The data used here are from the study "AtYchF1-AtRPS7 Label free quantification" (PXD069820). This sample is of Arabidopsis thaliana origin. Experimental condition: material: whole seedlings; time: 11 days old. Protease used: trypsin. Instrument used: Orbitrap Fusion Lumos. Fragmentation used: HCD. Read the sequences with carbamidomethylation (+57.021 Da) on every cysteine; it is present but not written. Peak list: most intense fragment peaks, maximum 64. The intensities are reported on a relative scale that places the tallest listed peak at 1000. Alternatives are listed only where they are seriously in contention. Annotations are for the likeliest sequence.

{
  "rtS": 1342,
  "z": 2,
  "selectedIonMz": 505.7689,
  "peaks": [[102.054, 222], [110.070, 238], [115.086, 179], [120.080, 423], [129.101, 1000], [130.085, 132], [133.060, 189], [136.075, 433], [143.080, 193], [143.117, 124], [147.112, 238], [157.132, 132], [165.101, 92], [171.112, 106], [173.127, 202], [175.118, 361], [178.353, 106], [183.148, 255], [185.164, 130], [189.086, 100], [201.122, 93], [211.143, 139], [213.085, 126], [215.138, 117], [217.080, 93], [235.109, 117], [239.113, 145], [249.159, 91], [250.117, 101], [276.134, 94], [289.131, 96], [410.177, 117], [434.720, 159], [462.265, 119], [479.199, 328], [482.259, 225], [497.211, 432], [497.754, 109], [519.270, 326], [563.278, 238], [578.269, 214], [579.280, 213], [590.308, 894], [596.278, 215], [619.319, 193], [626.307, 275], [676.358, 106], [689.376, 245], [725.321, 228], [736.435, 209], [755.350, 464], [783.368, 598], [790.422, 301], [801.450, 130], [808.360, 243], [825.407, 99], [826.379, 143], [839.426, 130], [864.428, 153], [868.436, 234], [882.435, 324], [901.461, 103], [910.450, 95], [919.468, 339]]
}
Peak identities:
147.112  y1
482.259  y4
783.368  y6
882.435  y7
676.358  b5
864.428  b7
129.101  y1-H2O
130.085  y1-NH3
579.280  y5-H2O
211.143  b2-NH3
120.080  immonium F
Possible peptides:
* KVWDFSTK - near certain
Mods: none; Formula: C48H71N11O13; Precursor mass error: -0.0 ppm; Intensity explained: 25%; Bond coverage: 5 of 7; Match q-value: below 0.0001; Measured neutral mass: 1009.523 Da
Probable second peptide in the scan: HTGNSVETVANVMR [z=3] - y1 175.118, b2 239.113, b4 410.177, b5 497.211, y4 519.270, y5 590.308, b6 596.278, y6 689.376, b7 725.321, y7 790.422, y8 919.468